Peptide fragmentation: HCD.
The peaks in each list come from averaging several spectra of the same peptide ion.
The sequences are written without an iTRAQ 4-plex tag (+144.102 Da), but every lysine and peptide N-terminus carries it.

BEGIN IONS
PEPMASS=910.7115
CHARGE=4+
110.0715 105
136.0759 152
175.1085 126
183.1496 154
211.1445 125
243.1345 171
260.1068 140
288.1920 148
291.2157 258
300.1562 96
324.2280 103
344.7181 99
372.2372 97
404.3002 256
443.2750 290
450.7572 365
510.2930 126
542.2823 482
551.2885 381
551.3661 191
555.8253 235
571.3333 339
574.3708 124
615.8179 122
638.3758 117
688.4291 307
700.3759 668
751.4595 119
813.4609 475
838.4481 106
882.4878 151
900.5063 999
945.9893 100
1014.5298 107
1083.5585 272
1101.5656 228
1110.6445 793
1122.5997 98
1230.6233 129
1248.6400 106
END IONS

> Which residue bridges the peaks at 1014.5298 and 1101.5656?
Observed 87.0358, residue mass 87.0320, matched to serine (S).

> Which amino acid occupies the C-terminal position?
Lysine, written K.

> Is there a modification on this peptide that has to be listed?
None.

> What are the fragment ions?
1110.6445 y8, 700.3759 b5, 813.4609 b6, 450.7572 y6++, 571.3333 b4, 688.4291 y4, 443.2750 b3, 1083.5585 b9-H2O, 291.2157 y1, 404.3002 y2, 555.8253 y8++, 1101.5656 b9, 551.3661 y3, 243.1345 EL internal, 183.1496 LP-CO internal, 136.0759 immonium Y, 882.4878 b7-H2O, 260.1068 MQ internal, 1230.6233 b10-H2O, 211.1445 LP internal, 1014.5298 b8, 838.4481 y13++, 1248.6400 b10, 110.0715 immonium H, 324.2280 LPI internal, 945.9893 y15++, 344.7181 y4++, 372.2372 b2

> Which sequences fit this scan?
NLAQELSNSFLEMQNTYDSSLPIPDHFIK
Reliability: 99%

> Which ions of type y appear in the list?
y1, y2, y3, y4, y6, y8, y13 and y15.

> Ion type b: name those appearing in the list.
b2, b3, b4, b5, b6, b8, b9 and b10.